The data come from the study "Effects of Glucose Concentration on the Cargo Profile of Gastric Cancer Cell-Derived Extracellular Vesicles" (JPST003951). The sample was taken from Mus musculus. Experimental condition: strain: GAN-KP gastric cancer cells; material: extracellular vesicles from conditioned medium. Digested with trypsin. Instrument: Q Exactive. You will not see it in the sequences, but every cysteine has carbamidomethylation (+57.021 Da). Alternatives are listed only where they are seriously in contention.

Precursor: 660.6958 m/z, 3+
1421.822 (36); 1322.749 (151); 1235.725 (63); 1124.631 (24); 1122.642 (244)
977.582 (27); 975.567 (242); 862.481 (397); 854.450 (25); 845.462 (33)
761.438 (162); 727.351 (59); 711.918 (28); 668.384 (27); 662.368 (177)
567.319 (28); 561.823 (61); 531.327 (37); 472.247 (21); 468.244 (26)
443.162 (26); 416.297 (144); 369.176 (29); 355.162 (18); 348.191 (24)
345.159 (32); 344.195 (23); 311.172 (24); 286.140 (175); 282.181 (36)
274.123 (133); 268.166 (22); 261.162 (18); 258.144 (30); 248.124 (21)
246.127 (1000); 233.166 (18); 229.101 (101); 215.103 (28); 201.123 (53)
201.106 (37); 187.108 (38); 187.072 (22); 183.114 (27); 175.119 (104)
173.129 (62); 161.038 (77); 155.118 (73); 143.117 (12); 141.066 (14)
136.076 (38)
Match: CIADVVSLFITVMDKLR (0.99)
Modifications: only the fixed ones | Formula: C88H150N22O25S2 | Error: +3.6 ppm | Neutral mass: 1979.066 Da | Order not shown by the fragments: C1-I2, D4-V5, K15-L16
Fragment annotation: a2 = 246.127, y7 = 862.481, y9 = 1122.642, y8 = 975.567, y5 = 662.368, ADV internal = 286.140, y6 = 761.438, y11 = 1322.749, y3 = 416.297, b2 = 274.123, y1 = 175.119, y10 = 1235.725, SL-CO internal = 173.129, y9²⁺ = 561.823, b7-H2O = 727.351, SL internal = 201.123, VS internal = 187.108, y4 = 531.327, y12 = 1421.822, y7-NH3 = 845.462, b3 = 345.159, DV internal = 215.103, SL-H2O internal = 183.114, SLF internal = 348.191, AD internal = 187.072, LF internal = 261.162, LF-CO internal = 233.166